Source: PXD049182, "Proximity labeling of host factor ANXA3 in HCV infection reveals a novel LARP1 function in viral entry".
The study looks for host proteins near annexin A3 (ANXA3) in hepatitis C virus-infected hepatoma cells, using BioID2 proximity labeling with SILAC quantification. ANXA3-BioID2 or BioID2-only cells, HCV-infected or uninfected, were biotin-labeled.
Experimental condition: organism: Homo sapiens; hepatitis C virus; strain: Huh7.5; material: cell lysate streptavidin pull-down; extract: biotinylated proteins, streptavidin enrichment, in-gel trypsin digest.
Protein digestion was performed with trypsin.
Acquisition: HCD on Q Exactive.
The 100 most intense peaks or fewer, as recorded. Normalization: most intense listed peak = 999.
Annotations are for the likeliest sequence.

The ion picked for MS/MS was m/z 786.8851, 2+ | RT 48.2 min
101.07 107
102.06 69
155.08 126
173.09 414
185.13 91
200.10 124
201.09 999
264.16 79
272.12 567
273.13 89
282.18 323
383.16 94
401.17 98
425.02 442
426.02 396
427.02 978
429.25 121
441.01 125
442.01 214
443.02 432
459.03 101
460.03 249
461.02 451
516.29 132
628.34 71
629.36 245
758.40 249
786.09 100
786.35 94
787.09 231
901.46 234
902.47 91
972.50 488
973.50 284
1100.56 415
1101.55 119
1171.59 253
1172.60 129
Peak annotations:
  185.13 y1 +R(+10)
  282.18 y2 +P
  201.09 b2 +AE
  272.12 b3 +A
  401.17 b4 +E
  383.16 b4-H2O
  173.09 a2
  102.06 Imm-E
  273.13 b3 M+1
Proposed sequence: AEAEAEAGSPR(+10)PDPR(+10)
Certainty: 99%
Alternatives: -
Precursor error: +7.2 ppm
Measured neutral mass: 1571.756 Da